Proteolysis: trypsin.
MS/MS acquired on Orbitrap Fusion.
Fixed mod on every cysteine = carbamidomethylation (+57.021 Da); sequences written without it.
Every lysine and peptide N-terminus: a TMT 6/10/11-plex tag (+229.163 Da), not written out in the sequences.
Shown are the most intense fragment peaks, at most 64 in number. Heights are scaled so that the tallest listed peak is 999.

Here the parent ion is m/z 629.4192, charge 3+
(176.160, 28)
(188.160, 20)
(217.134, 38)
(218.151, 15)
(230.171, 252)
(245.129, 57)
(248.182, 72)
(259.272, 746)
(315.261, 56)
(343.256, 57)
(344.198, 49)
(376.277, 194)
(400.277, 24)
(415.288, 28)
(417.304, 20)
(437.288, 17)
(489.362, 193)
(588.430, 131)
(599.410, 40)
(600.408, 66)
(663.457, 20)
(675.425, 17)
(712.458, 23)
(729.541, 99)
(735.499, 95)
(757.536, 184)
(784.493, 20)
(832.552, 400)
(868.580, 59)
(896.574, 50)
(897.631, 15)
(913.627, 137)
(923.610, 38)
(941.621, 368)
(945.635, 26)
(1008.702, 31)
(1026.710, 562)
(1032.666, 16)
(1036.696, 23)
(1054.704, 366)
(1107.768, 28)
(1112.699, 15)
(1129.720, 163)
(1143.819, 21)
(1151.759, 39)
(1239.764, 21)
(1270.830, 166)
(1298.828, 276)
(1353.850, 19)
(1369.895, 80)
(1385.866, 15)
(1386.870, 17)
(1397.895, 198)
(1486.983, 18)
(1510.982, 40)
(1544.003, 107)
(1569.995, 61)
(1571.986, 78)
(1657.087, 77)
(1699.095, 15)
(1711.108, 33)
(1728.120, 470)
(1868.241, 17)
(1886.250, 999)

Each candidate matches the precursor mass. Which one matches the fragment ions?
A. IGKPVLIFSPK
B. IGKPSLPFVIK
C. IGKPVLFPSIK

B.

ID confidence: 99%
Interpreted peaks: 217.134 [internal-PF-CO]; 230.171 [tag ion]; 245.129 [internal-PF]; 315.261 [a1]; 343.256 [b1]; 344.198 [internal-PFV]; 376.277 [y1]; 400.277 [b2]; 415.288 [internal-GK]; 489.362 [y2]; 588.430 [y3]; 729.541 [a3]; 735.499 [y4]; 757.536 [b3]; 832.552 [y5]; 913.627 [a5]; 923.610 [b5-H2O]; 941.621 [b5]; 945.635 [y6]; 1026.710 [a6]; 1032.666 [y7]; 1036.696 [b6-H2O]; 1054.704 [b6]; 1112.699 [y8-NH3]; 1129.720 [y8]; 1151.759 [b7]; 1270.830 [a8]; 1298.828 [b8]; 1369.895 [a9]; 1397.895 [b9]; 1486.983 [y9]; 1510.982 [b10]; 1544.003 [y10]; 1886.250 [prec]